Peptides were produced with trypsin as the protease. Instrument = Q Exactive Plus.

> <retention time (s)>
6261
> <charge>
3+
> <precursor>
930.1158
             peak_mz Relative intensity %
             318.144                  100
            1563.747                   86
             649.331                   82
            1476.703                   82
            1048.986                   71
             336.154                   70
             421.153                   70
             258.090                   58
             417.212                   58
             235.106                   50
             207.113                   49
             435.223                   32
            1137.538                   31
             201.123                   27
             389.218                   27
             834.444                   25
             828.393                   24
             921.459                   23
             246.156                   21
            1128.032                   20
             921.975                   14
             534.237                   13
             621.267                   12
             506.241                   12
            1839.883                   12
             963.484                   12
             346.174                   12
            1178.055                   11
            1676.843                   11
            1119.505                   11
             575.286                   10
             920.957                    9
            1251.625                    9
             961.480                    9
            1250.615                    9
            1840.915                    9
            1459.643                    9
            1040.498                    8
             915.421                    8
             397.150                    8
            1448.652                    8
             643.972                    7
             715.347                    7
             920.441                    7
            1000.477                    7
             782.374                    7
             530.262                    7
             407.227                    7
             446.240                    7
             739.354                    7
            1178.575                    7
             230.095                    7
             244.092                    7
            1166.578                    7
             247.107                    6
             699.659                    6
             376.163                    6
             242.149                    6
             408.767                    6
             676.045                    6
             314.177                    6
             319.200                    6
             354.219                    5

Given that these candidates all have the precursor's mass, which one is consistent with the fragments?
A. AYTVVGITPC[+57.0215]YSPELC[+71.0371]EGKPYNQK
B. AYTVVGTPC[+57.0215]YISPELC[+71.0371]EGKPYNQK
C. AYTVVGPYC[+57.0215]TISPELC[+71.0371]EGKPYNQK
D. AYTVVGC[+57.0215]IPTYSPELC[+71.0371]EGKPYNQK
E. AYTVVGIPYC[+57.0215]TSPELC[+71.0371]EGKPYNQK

B, i.e. AYTVVGTPC[+57.0215]YISPELC[+71.0371]EGKPYNQK. Matched ions (b and y): 13 for A, 18 for B, 14 for C, 14 for D and 13 for E.

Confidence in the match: high, 90%
Peak annotations: b3-H2O at 318.144, y13 at 1563.747, y5 at 649.331, y12 at 1476.703, y17++ at 1048.986, b3 at 336.154, internal PC[+57.0215]Y at 421.153, internal PC[+57.0215] at 258.090, b4-H2O at 417.212, b2 at 235.106, a2 at 207.113, b4 at 435.223, y9 at 1137.538, internal TV at 201.123, y3 at 389.218, y7 at 834.444, y19++ at 1128.032, internal PC[+57.0215]YI at 534.237, internal PC[+57.0215]YIS at 621.267, y15 at 1839.883, y8 at 963.484, y14 at 1676.843, y9-H2O at 1119.505, y10 M+1 at 1251.625, y10 at 1250.615, y15++ at 920.441, y16++ at 1000.477, y13++ at 782.374, a4 at 407.227, internal GKPY at 446.240, internal PC[+57.0215]-CO at 230.095